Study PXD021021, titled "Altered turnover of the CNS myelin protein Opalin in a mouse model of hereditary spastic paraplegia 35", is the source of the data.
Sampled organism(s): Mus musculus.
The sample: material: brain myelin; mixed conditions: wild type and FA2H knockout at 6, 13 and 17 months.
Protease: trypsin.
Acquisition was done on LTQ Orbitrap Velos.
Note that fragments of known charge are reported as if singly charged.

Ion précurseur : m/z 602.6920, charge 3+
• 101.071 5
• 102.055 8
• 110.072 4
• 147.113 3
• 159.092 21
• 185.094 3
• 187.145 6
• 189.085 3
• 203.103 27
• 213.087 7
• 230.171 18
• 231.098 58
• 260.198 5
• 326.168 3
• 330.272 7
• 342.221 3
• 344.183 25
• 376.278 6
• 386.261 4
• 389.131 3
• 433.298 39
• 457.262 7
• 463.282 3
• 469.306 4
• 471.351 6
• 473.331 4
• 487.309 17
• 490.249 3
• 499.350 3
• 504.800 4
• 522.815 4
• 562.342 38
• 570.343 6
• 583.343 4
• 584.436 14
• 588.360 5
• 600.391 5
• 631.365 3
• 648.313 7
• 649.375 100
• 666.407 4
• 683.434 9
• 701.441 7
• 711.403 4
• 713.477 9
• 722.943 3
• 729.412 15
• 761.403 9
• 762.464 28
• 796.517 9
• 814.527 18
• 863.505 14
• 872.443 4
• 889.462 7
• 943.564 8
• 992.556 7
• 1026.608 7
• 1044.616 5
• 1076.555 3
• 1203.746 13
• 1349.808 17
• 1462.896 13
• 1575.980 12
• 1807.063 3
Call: TELLK[+229.1629]ETISEGK[+229.1629] 99%
Modifications: a TMT 6/10/11-plex tag on K5 and a TMT 6/10/11-plex tag on K12
Monoisotopic mass: 1805.0552 Da
Precursor error: -0.6 ppm
Bonds covered: 10 of 11
Protein: Myelin-oligodendrocyte glycoprotein (Mog, Q61885)
Protein's organism: Mus musculus
Order taken from the database: T1-E2
Fragment assignments: imm. E 102.055, a2+ 203.103, b2-H2O+ 213.087, intact tag 230.171, b2+ 231.098, b3-H2O+ 326.168, b3+ 344.183, y1+ 376.278, y2+ 433.298, b4+ 457.262, b6-H2O++ 463.282, LK[+229.1629] internal 471.351, K[+229.1629]E internal 487.309, b7++ 522.815, y3+ 562.342, b8-H2O++ 570.343, LLK[+229.1629] internal 584.436, K[+229.1629]ET internal 588.360, LK[+229.1629]E internal 600.391, y4-H2O+ 631.365, y4+ 649.375, y8-H2O++ 666.407, LK[+229.1629]ET internal 701.441, ELLK[+229.1629] internal 713.477, y9-H2O++ 722.943, y5+ 762.464, b5-H2O+ 796.517, b5+ 814.527, y6+ 863.505, b6+ 943.564, y7+ 992.556, b7-H2O+ 1026.608, b7+ 1044.616, y8+ 1349.808, y9+ 1462.896, y10+ 1575.980